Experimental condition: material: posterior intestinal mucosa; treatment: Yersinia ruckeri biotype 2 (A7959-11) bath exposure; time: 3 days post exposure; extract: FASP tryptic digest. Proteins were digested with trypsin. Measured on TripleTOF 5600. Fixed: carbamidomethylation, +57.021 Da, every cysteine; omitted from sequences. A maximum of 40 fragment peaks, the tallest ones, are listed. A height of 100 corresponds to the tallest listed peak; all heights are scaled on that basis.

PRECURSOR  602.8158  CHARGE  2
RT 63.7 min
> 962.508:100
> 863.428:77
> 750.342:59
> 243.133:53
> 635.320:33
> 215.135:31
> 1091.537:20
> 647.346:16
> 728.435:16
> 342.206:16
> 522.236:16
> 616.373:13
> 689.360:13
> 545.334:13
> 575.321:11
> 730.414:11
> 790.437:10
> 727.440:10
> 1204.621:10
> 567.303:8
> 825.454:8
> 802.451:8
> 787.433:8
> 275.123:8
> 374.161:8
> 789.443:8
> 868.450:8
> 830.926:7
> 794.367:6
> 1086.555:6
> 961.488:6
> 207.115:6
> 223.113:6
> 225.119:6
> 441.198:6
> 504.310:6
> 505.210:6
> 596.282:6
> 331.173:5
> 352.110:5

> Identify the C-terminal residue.
R (arginine).

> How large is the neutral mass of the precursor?
Neutral mass: 1203.617 Da; formula: (m/z − 1.00728) × 2.

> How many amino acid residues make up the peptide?
Residues: 10.

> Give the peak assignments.
215.135	a_2
225.119	b_2-18
243.133	b_2
342.206	b_3
374.161	y_3-17
505.210	y_4-17
522.236	y_4
635.320	y_5
750.342	y_6
863.428	y_7
962.508	y_8
1091.537	y_9
1204.621	p

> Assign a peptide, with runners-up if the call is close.
IEVIDIMTDR (very high, 99%)

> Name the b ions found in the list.
b2 and b3.